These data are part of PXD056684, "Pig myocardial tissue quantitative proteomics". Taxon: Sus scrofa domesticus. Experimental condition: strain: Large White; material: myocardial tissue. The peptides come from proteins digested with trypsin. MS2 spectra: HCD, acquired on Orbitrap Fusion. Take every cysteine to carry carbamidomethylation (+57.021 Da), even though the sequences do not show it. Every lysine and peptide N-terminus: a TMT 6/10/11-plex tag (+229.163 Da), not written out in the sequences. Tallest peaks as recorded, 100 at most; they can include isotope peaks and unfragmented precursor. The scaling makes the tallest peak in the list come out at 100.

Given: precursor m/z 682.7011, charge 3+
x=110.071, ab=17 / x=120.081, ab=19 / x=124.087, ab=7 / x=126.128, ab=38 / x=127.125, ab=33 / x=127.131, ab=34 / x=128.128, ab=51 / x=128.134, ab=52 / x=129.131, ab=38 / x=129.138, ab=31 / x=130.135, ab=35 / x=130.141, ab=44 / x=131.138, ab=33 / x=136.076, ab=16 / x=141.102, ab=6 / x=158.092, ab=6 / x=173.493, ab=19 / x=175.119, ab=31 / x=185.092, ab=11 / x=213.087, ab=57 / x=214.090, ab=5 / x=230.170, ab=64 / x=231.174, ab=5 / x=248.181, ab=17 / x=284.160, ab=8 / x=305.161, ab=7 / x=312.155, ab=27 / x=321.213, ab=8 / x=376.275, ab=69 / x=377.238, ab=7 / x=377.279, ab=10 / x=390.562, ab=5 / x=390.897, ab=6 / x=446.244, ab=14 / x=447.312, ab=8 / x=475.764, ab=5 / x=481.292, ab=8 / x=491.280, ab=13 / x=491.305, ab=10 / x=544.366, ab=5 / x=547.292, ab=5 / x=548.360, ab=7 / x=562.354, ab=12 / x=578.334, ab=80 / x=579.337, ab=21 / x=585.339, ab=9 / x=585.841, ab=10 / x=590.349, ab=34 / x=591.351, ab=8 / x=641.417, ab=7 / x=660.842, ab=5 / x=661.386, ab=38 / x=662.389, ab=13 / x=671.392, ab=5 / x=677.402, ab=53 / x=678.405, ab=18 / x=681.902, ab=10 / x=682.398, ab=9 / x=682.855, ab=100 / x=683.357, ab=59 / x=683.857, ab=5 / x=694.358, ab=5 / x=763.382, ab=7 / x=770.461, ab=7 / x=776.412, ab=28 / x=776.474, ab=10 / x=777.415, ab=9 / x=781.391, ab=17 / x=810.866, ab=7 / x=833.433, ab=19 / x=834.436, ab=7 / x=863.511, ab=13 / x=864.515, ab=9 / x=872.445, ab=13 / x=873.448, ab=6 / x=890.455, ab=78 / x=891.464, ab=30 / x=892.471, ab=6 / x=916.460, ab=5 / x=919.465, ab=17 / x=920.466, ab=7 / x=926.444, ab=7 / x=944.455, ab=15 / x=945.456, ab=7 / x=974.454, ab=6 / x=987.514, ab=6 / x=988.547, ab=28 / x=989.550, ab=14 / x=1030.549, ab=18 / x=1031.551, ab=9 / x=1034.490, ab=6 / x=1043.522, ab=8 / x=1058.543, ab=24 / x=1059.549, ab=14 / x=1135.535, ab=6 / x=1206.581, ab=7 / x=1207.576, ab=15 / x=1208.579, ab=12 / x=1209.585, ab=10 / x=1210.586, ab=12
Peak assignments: [(376.275, "y1 +K"), (491.305, "y2 +D"), (578.334, "y3 +S"), (677.402, "y4 +V"), (776.474, "y5 +V"), (988.547, "y7 +PD"), (377.238, "b1 +F"), (491.280, "b2 +N"), (590.349, "b3 +V"), (661.386, "b4 +A"), (776.412, "b5 +N[+0.9840]"), (833.433, "b6 +G"), (890.455, "b7 +G"), (987.514, "b8 +P"), (1058.543, "b9 +A"), (872.445, "b7-18"), (562.354, "a3"), (1030.549, "a9"), (185.092, "PD-28 internal"), (213.087, "PD internal"), (312.155, "PDV internal"), (120.081, "immonium F"), (230.170, "cleaved tag"), (126.128, "reporter ion"), (127.125, "reporter ion"), (127.131, "reporter ion"), (128.128, "reporter ion"), (128.134, "reporter ion"), (129.131, "reporter ion"), (129.138, "reporter ion"), (130.135, "reporter ion"), (130.141, "reporter ion"), (131.138, "reporter ion"), (214.090, "PD internal 13C"), (231.174, "cleaved tag 13C"), (377.279, "y1 13C"), (579.337, "y3 13C"), (591.351, "b3 13C"), (662.389, "b4 13C"), (678.405, "y4 13C"), (777.415, "b5 13C"), (834.436, "b6 13C"), (873.448, "b7-18 13C"), (891.464, "b7 13C"), (892.471, "b7 13C2"), (989.550, "y7 13C"), (1031.551, "a9 13C"), (1059.549, "b9 13C")]
Match: FNVAN[+0.9840]GGPAPDVVSDK [confident]
Mods: deamidation on N5
Calculated mass: 2045.0835 Da
Measured neutral mass: 2045.081 Da
Residues whose order the peaks leave open: P10-D11